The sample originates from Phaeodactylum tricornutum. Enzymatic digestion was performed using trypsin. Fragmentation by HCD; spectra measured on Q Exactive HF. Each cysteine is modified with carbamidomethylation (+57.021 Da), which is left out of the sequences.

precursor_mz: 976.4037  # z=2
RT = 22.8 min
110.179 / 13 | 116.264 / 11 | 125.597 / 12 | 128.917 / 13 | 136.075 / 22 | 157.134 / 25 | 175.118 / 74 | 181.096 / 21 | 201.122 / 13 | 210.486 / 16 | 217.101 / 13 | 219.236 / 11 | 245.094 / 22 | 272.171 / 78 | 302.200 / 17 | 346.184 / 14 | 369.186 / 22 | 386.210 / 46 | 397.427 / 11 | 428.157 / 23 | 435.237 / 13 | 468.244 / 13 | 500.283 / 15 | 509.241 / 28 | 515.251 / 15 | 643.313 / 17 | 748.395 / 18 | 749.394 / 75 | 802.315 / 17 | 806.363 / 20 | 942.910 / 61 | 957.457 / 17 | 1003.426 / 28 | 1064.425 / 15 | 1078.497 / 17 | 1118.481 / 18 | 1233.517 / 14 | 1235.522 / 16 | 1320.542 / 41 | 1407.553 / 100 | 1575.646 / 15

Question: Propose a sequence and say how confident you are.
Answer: M(+15.99)PNSVSSDDYTTEYGNR (0.99)

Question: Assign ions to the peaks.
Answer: 136.075 is imm Y, 175.118 is y1, 181.096 is b2-64, 217.101 is a2, 245.094 is b2, 346.184 is y3, 428.157 is b4-18, 509.241 is y4, 1118.481 is y9, 1233.517 is y10, 1320.542 is y11, 1407.553 is y12, 1575.646 is y14-18

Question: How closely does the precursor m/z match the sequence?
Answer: The m/z calculates to 976.4024, so the error is +1.4 ppm.

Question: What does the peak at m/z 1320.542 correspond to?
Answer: Identity of m/z 1320.542: y11 - the last 11 residues (SDDYTTEYGNR), charge 1+.

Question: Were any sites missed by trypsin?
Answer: None.